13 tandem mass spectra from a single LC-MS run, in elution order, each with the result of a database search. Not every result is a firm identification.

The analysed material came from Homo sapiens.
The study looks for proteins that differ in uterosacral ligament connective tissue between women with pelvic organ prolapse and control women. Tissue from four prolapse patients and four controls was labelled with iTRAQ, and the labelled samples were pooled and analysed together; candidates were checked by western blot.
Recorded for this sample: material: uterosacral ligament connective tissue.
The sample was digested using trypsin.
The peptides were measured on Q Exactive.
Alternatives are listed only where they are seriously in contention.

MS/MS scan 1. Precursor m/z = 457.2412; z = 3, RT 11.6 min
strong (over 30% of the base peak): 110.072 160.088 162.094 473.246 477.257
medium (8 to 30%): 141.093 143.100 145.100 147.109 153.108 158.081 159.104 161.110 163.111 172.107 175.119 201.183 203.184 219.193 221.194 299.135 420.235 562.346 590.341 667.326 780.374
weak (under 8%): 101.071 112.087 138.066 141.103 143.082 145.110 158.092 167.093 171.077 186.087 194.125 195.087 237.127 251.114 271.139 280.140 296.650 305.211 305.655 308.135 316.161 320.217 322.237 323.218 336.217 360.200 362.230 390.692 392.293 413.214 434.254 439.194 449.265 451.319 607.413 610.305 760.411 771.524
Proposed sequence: [iTRAQ8plex]-DGLP[Oxidation]GHP[Oxidation]GQR [medium]
Interpreted peaks: Q immonium = 101.071 | H immonium = 110.072 | R-NH3 immonium = 112.087 | internal P[Oxidation]G-CO = 143.082 | y1-NH3 = 158.092 | internal GH-CO = 167.093 | internal P[Oxidation]G = 171.077 | y1 = 175.119 | internal GQ = 186.087 | internal GH = 195.087 | y4++ = 237.127 | internal HP[Oxidation] = 251.114 | internal P[Oxidation]GQ = 299.135 | whole tag = 305.211 | y5++ = 305.655 | internal P[Oxidation]GH = 308.135 | y3 = 360.200 | y7++ = 390.692 | b1 = 420.235 | a2 = 449.265 | y4 = 473.246 | b2 = 477.257 | a3 = 562.346 | b3 = 590.341 | y5 = 610.305 | y6 = 667.326 | b5 = 760.411 | y7 = 780.374

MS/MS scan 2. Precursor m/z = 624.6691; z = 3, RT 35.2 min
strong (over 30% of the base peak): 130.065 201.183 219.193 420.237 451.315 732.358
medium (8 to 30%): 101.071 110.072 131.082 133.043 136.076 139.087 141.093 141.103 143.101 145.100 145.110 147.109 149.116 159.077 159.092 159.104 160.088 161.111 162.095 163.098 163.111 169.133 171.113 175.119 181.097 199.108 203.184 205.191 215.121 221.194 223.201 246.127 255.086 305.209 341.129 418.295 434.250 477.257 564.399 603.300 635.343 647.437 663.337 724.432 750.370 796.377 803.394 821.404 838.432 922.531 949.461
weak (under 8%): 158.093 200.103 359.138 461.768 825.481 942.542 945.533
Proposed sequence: [iTRAQ8plex]-DGWSAQPTC[Carbamidomethyl]IK[iTRAQ8plex] as its M+1 isotope [high]
Mods: an iTRAQ 8-plex tag on the N-terminus, carbamidomethylation on C9 and an iTRAQ 8-plex tag on K11
Theoretical neutral mass: 1869.9868 Da
Explained intensity: 40%
Interpreted peaks: Q immonium = 101.071 | C(cam) immonium = 133.043 | W immonium = 159.092 | whole tag = 305.209 | internal PTC[Carbamidomethyl] = 359.138 | b1 = 420.237 | y1 = 451.315 | y5++ = 461.768 | b2 = 477.257 | y2 = 564.399 | a3 = 635.343 | b3 = 663.337 | y3 = 724.432 | b4-H2O = 732.358 | b4 = 750.370 | b5-H2O = 803.394 | b5 = 821.404 | y4 = 825.481 | y5 = 922.531 | b6 = 949.461

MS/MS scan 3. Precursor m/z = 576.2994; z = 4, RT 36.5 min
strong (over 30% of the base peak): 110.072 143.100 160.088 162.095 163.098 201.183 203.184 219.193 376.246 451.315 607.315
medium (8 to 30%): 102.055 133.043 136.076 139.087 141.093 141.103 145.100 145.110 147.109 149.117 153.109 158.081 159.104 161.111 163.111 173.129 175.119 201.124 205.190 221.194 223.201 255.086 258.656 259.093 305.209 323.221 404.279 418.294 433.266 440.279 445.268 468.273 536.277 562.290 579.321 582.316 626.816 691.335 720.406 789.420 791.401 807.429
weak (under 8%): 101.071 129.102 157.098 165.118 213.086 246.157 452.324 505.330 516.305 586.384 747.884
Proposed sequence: [iTRAQ8plex]-AC[Carbamidomethyl]ALSIEESC[Carbamidomethyl]RPGDK[iTRAQ8plex] as its M+1 isotope [high]
Mods: an iTRAQ 8-plex tag on the N-terminus, carbamidomethylation on C2, carbamidomethylation on C10 and an iTRAQ 8-plex tag on K15
Theoretical neutral mass: 2300.1714 Da
Explained intensity: 27%
Interpreted peaks: E immonium = 102.055 | C(cam) immonium = 133.043 | whole tag = 305.209 | b1 = 376.246 | y1 = 451.315 | b2 = 536.277 | y7++ = 562.290 | a3 = 579.321 | b3 = 607.315 | y8++ = 626.816 | y9++ = 691.335 | b4 = 720.406 | y10++ = 747.884 | b5-H2O = 789.420 | b11++ = 791.401 | b5 = 807.429

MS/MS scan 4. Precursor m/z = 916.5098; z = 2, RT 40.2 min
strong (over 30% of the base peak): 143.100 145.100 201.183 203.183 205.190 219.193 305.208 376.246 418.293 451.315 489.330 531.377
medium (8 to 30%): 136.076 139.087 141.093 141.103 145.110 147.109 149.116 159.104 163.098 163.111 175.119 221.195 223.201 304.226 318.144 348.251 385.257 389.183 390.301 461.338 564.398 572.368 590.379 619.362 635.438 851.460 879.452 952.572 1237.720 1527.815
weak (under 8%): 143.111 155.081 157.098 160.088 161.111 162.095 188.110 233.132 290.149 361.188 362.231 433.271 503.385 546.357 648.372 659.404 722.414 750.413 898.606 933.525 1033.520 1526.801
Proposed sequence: [iTRAQ8plex]-ALTC[Carbamidomethyl]EPGYALK[iTRAQ8plex] as its M+1 isotope [high]
Mods: an iTRAQ 8-plex tag on the N-terminus, carbamidomethylation on C4 and an iTRAQ 8-plex tag on K11
Theoretical neutral mass: 1830.0171 Da
Explained intensity: 36%
Interpreted peaks: Y immonium = 136.076 | whole tag = 305.208 | internal PGY = 318.144 | a1 = 348.251 | b1 = 376.246 | y1 = 451.315 | a2 = 461.338 | b2 = 489.330 | y2 = 564.398 | b3-H2O = 572.368 | b3 = 590.379 | y3 = 635.438 | a4 = 722.414 | b4 = 750.413 | a5 = 851.460 | b5 = 879.452 | y6 = 952.572 | b7 = 1033.520

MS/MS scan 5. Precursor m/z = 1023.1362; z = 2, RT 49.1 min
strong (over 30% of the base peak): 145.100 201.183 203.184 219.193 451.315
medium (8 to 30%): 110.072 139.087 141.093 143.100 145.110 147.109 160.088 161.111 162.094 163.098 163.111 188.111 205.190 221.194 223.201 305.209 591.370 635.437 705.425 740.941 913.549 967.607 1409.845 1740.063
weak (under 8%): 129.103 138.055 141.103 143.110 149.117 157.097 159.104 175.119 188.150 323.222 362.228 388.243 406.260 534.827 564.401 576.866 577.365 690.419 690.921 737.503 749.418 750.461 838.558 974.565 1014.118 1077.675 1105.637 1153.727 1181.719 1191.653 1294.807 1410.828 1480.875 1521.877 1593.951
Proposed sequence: [iTRAQ8plex]-TK[iTRAQ8plex]ETLLDAIK[iTRAQ8plex] as its M+1 isotope [high]
Mods: an iTRAQ 8-plex tag on the N-terminus, an iTRAQ 8-plex tag on K2 and an iTRAQ 8-plex tag on K10
Theoretical neutral mass: 2043.2708 Da
Explained intensity: 27%
Interpreted peaks: whole tag = 305.209 | b1 = 406.260 | y1 = 451.315 | y2 = 564.401 | b5++ = 591.370 | y3 = 635.437 | b7++ = 705.425 | b8++ = 740.941 | y4 = 750.461 | b2 = 838.558 | b3 = 967.607 | prec-NH3++ = 1014.118 | y7 = 1077.675 | a5 = 1153.727 | b5 = 1181.719 | b6 = 1294.807 | b7 = 1409.845 | b8 = 1480.875 | b9 = 1593.951

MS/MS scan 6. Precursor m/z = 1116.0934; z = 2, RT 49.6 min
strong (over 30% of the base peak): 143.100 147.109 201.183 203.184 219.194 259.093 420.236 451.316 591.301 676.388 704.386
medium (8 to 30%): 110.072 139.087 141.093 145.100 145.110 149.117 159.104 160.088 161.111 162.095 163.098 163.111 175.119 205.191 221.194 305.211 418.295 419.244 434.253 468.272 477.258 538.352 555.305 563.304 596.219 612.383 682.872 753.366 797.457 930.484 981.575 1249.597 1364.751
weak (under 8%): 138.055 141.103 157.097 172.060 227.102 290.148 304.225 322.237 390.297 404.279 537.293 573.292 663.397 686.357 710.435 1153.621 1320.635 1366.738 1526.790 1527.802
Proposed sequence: [iTRAQ8plex]-N[Deamidated]GNLPEFGDAISTASK[iTRAQ8plex] as its M+1 isotope [low]
Interpreted peaks: whole tag = 305.211 | b1 = 420.236 | y1 = 451.316 | b2 = 477.258 | y2 = 538.352 | a3 = 563.304 | b3-H2O = 573.292 | b3 = 591.301 | a4 = 676.388 | b4 = 704.386 | y4 = 710.435 | y5 = 797.457 | b6 = 930.484 | y7 = 981.575 | y9 = 1153.621 | b9 = 1249.597 | b10 = 1320.635 | y12 = 1526.790 | y12 M+1 = 1527.802

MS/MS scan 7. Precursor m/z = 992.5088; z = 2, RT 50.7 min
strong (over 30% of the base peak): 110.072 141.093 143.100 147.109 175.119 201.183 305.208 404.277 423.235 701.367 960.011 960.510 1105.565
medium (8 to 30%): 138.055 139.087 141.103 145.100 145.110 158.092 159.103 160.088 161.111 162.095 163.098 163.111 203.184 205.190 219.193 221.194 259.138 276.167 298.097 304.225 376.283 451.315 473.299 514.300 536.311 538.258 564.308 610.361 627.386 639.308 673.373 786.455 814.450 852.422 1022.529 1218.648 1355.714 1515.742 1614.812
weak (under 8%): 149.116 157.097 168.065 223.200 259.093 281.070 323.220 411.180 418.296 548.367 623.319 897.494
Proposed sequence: [iTRAQ8plex]-VC[Carbamidomethyl]HLM[Oxidation]GINVTDFTR as its M+1 isotope [high]
Mods: an iTRAQ 8-plex tag on the N-terminus, carbamidomethylation on C2 and oxidation on M5
Theoretical neutral mass: 1982.0021 Da
Explained intensity: 49%
Interpreted peaks: H immonium = 110.072 | y1-NH3 = 158.092 | y1 = 175.119 | y2-NH3 = 259.138 | y2 = 276.167 | a1 = 376.283 | b1 = 404.277 | internal C[Carbamidomethyl]HL = 411.180 | y3 = 423.235 | a2 = 536.311 | y4 = 538.258 | b2 = 564.308 | b8++ = 623.319 | y5 = 639.308 | a3 = 673.373 | b3 = 701.367 | a4 = 786.455 | b4 = 814.450 | y7 = 852.422 | b5-CH4SO = 897.494 | prec-CH4SO++ = 960.011 | prec-CH4SO++ M+1 = 960.510 | y9 = 1022.529 | y10-CH4SO = 1105.565 | y11-CH4SO = 1218.648

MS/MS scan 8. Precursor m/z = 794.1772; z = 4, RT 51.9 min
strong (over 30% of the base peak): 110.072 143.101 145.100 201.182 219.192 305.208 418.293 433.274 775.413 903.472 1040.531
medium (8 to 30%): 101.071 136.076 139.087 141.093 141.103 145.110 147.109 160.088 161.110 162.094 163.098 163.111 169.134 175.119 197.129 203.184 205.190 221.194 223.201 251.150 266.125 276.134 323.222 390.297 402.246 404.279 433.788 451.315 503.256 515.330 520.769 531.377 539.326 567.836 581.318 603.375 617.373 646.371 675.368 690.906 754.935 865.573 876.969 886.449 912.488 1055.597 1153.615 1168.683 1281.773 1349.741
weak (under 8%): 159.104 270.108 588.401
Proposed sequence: [iTRAQ8plex]-QK[iTRAQ8plex]PDGVFQEDAPVIHQEMIGGLR as its M+1 isotope [high]
Mods: an iTRAQ 8-plex tag on the N-terminus and an iTRAQ 8-plex tag on K2
Theoretical neutral mass: 3171.6960 Da
Explained intensity: 51%
Interpreted peaks: Q immonium = 101.071 | H immonium = 110.072 | internal PV-CO = 169.134 | y1 = 175.119 | internal PV = 197.129 | internal IH = 251.150 | internal HQ = 266.125 | internal PDG = 270.108 | internal FQ = 276.134 | y4 = 402.246 | b1 = 433.274 | y5 = 515.330 | y9++ = 520.769 | b4++ = 539.326 | b5++ = 567.836 | b6++ = 617.373 | y6 = 646.371 | y12++ = 675.368 | b7++ = 690.906 | b8++ = 754.935 | y7 = 775.413 | b2 = 865.573 | b10++ = 876.969 | y8-NH3 = 886.449 | y8 = 903.472 | b11++ = 912.488 | y9 = 1040.531 | y10 = 1153.615 | y12 = 1349.741

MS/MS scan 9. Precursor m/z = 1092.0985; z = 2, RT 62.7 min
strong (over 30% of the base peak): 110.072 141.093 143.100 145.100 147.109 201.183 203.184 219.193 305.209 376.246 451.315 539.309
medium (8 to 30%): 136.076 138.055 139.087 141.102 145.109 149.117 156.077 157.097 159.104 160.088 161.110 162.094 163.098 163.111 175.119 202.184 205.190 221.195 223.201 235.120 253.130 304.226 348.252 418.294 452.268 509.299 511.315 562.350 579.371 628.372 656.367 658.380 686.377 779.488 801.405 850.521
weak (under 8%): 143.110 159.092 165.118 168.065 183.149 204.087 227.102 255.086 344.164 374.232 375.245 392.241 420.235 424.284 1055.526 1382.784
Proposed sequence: [iTRAQ8plex]-AYFN[Deamidated]GQSFIASIQK[iTRAQ8plex] [high]
Mods: an iTRAQ 8-plex tag on the N-terminus, deamidation on N4 and an iTRAQ 8-plex tag on K14
Theoretical neutral mass: 2182.1884 Da
Explained intensity: 29%
Interpreted peaks: Y immonium = 136.076 | whole tag = 305.209 | a1 = 348.252 | b1 = 376.246 | y1 = 451.315 | a2 = 511.315 | b2 = 539.309 | y2-NH3 = 562.350 | y2 = 579.371 | a3 = 658.380 | b3 = 686.377 | y4 = 779.488 | b4 = 801.405 | y5 = 850.521 | y10 = 1382.784

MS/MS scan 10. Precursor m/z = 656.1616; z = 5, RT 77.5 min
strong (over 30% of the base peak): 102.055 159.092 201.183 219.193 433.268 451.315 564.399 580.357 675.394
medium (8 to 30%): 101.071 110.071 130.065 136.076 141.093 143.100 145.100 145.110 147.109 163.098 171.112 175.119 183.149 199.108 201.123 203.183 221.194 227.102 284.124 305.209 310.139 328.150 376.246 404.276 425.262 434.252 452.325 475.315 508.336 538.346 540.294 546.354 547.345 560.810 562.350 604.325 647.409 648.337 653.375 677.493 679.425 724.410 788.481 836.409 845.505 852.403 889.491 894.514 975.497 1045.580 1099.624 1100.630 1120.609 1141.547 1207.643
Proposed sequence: [iTRAQ8plex]-AGLELGAEPETIVNSGLISPEGLAIDHIR as its M+1 isotope [fairly high]
Mods: an iTRAQ 8-plex tag on the N-terminus
Theoretical neutral mass: 3274.7716 Da
Explained intensity: 37%
Interpreted peaks: E immonium = 102.055 | H immonium = 110.071 | y1 = 175.119 | internal PEG = 284.124 | internal PET-H2O = 310.139 | internal PET = 328.150 | b1 = 376.246 | y3 = 425.262 | b2 = 433.268 | y4 = 540.294 | b3 = 546.354 | y10++ = 560.810 | y11++ = 604.325 | y5 = 653.375 | b4 = 675.394 | y6 = 724.410 | b5 = 788.481 | b6 = 845.505 | y8 = 894.514 | b8 = 1045.580 | y10 = 1120.609 | y11 = 1207.643

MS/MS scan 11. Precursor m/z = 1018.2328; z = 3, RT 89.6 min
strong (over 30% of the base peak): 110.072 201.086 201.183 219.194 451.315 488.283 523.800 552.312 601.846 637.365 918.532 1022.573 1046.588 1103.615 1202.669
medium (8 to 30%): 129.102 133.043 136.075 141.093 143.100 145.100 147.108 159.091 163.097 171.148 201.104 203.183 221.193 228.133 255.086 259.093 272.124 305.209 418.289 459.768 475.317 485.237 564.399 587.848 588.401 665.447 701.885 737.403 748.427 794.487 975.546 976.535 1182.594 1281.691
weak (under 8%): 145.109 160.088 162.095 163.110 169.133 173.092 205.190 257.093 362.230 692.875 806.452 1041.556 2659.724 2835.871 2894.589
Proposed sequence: [iTRAQ8plex]-GLLC[Carbamidomethyl]GLGAGVAEAVVVVC[Carbamidomethyl]PMETIK[iTRAQ8plex] as its M+1 isotope [high]
Mods: an iTRAQ 8-plex tag on the N-terminus, carbamidomethylation on C4, carbamidomethylation on C18 and an iTRAQ 8-plex tag on K24
Theoretical neutral mass: 3050.6792 Da
Explained intensity: 34%
Interpreted peaks: C(cam) immonium = 133.043 | internal GLG = 228.133 | internal AEA = 272.124 | whole tag = 305.209 | b1 = 362.230 | y1 = 451.315 | b2 = 475.317 | y2 = 564.399 | b3 = 588.401 | y3 = 665.447 | b4 = 748.427 | y4 = 794.487 | b6 = 918.532 | b7 = 975.546 | y6 = 1022.573 | b8 = 1046.588 | b9 = 1103.615 | y7 = 1182.594 | b10 = 1202.669 | y8 = 1281.691

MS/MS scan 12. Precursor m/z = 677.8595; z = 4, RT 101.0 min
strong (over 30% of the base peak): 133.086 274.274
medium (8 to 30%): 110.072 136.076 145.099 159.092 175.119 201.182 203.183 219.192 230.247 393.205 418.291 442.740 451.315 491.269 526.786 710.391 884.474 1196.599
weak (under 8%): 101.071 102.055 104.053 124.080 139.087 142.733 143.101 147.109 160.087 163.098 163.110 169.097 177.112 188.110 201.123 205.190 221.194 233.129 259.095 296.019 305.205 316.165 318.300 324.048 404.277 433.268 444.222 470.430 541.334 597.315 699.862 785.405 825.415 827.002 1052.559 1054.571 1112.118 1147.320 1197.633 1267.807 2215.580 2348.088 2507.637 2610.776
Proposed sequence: [iTRAQ8plex]-HVEDVPAFQALGSLNDLQFFR as its M+1 isotope [fairly high]
Mods: an iTRAQ 8-plex tag on the N-terminus
Theoretical neutral mass: 2706.4073 Da
Explained intensity: 30%
Interpreted peaks: Q immonium = 101.071 | E immonium = 102.055 | H immonium = 110.072 | y1 = 175.119 | internal PAF = 316.165 | b4++ = 393.205 | b5++ = 442.740 | internal PAFQ = 444.222 | b6++ = 491.269 | b7++ = 526.786 | b2 = 541.334 | y4 = 597.315 | b10++ = 699.862 | y5 = 710.391 | b4 = 785.405 | y6 = 825.415 | b5 = 884.474 | b7 = 1052.559 | y10 = 1196.599

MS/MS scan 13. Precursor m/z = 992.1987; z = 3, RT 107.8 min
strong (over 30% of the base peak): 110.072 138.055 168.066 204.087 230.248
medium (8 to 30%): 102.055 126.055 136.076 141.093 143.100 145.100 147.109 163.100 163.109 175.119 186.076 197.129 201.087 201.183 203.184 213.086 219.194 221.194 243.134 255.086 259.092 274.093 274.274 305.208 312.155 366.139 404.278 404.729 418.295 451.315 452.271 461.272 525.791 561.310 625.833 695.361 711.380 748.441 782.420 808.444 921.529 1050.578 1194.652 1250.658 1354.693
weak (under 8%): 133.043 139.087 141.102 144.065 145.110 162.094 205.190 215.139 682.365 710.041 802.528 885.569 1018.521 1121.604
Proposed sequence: [iTRAQ8plex]-FGEGLLEAELAALC[Carbamidomethyl]PTTLAPYYLR as its M+2 isotope [fairly high]
Mods: an iTRAQ 8-plex tag on the N-terminus and carbamidomethylation on C14
Theoretical neutral mass: 2971.5672 Da
Explained intensity: 21%
Interpreted peaks: E immonium = 102.055 | C(cam) immonium = 133.043 | Y immonium = 136.076 | y1 = 175.119 | b4 = 695.361 | y5 = 711.380 | y6 = 782.420 | b5 = 808.444 | b6 = 921.529 | b7 = 1050.578 | b8 = 1121.604 | y10 = 1194.652 | b9 = 1250.658 | y11 = 1354.693